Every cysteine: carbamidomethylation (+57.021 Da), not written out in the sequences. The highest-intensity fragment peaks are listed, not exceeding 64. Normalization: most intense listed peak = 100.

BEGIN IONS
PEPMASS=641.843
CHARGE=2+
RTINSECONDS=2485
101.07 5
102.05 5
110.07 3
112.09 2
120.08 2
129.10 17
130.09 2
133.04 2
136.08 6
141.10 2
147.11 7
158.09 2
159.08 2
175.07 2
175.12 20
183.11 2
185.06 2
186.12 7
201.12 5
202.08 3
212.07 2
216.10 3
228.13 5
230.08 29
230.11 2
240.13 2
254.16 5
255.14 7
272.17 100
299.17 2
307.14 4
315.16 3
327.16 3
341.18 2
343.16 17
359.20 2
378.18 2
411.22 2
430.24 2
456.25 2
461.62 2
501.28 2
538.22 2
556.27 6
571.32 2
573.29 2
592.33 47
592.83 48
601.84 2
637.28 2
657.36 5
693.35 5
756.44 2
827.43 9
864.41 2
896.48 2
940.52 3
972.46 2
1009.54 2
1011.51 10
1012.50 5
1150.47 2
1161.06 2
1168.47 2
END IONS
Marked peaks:
| m/z | ion |
|---|---|
| 175.12 | y1 |
| 272.17 | y2 |
| 827.43 | y7 |
| 940.52 | y8 |
| 230.08 | b2 |
| 343.16 | b3 |
| 456.25 | b4 |
| 896.48 | b8 |
| 1011.51 | b9 |
| 158.09 | y1-NH3 |
| 254.16 | y2-H2O |
| 255.14 | y2-NH3 |
| 212.07 | b2-H2O |
| 202.08 | a2 |
| 315.16 | a3 |
| 183.11 | int. IS-H2O |
| 201.12 | int. IS |
| 216.10 | int. SQ |
| 228.13 | int. NL |
| 341.18 | int. KPD |
| 101.07 | immonium Q |
| 112.09 | immonium R-NH3 |
Sequences that fit: {"DNLISQKPDPR": "confident"}
PTMs: none | Elemental formula: C54H91N17O19 | Theoretical neutral mass: 1281.6677 Da | Share of listed intensity explained: 52% | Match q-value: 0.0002 | Protein match: Uncharacterized protein (MEDL_55050, A0A8S3UAU5) | Organism: Mytilus edulis

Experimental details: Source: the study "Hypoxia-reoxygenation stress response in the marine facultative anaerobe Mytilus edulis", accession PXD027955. The analysed material came from Mytilus edulis. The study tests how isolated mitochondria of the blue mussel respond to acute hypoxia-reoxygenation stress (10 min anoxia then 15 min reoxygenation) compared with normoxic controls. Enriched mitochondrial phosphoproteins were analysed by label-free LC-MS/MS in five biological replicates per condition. Conditions of this sample: material: digestive gland mitochondria; extract: phosphoprotein enrichment; treatment: normoxic control. Protein cleavage by trypsin. Instrument | Q Exactive.